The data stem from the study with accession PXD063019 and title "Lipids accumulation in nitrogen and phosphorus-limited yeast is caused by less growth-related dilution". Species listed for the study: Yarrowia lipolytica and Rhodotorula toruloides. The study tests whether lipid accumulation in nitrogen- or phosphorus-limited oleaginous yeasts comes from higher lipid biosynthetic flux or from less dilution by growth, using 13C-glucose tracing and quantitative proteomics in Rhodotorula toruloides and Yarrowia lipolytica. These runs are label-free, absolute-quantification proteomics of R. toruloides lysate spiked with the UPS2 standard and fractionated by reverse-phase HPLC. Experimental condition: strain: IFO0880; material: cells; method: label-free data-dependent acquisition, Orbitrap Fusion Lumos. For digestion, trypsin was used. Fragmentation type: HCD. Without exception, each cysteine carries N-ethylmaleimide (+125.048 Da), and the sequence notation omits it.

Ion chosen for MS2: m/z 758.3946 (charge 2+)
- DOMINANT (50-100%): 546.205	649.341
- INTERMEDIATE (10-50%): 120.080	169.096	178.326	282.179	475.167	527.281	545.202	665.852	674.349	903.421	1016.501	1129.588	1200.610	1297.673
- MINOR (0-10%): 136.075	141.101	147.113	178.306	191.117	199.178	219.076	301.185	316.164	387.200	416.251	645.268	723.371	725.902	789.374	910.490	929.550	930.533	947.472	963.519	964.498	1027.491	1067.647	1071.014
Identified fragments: 649.34 is y12++ | 903.42 is y8 | 1016.50 is y9 | 1129.59 is y10 | 120.08 is Imm-F | 527.28 is y5 | 1297.67 is y12 | 169.10 is internal PA | 282.18 is internal PAL | 674.35 is y6 | 301.19 is y3 | 191.12 is a2 | 141.10 is internal PA-CO | 789.37 is y7 | 147.11 is y1 | 316.16 is b3 | 387.20 is b4
Suggested sequence: AFPALINDFPEGPK
Reliability: confident
Competing matches: nothing close
Modified residues: none | Molecular formula: C72H106N16O20 | Theoretical neutral mass: 1514.7769 Da | Matched intensity: 59% | Bond coverage: 10 of 13 | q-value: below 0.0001 | Measured neutral mass: 1514.775 Da